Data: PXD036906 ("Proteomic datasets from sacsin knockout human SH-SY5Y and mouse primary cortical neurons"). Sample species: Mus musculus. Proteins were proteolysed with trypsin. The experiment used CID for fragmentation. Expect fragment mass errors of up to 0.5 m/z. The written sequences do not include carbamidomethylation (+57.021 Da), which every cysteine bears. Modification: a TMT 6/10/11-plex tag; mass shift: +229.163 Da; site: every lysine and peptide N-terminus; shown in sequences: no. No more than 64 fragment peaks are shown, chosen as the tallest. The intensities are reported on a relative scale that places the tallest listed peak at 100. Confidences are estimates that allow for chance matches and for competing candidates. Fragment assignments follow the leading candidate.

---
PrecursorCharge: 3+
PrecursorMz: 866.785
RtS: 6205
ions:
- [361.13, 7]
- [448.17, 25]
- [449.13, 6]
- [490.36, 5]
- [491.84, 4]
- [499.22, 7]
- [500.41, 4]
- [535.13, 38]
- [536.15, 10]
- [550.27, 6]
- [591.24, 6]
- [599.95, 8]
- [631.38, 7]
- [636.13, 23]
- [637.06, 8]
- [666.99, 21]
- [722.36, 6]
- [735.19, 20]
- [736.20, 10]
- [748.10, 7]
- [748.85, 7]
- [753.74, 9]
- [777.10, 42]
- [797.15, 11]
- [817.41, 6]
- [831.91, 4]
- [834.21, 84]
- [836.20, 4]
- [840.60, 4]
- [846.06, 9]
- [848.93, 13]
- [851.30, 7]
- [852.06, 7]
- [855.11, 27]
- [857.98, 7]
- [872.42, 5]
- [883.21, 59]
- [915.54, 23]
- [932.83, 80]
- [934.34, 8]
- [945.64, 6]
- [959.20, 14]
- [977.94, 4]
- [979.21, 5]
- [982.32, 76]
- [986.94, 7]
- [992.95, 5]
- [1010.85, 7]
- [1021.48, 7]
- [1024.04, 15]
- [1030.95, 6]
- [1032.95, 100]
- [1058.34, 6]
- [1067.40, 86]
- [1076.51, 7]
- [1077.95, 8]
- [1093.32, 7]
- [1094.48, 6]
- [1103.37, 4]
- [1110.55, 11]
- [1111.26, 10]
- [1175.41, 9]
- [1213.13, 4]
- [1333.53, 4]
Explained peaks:
361.13  y3
448.17  y4
449.13  y4 iso1
535.13  y5
536.15  y5 iso1
636.13  y6
637.06  y6 iso1
666.99  b10^2
735.19  y7
736.20  y7 iso1
753.74  y15^2
777.10  b12^2
834.21  y8
883.21  b14^2
932.83  b15^2
982.32  b16^2
1024.04  b17-17^2 or b17-18^2
1032.95  b17^2
1067.40  b18-18^2
1093.32  b7
1103.37  y11
1110.55  b19-18^2
1175.41  b20-18^2 or b20-17^2
First choice: TAYEWVNPAAYGLVVVTSSEGR (90%)
PTMs: only the fixed ones | From protein: E3 ubiquitin-protein ligase HECTD1 (Hectd1, Q69ZR2) | Protein positions: 1091-1112 | Protein's organism: Mus musculus | Measured neutral mass: 2597.333 Da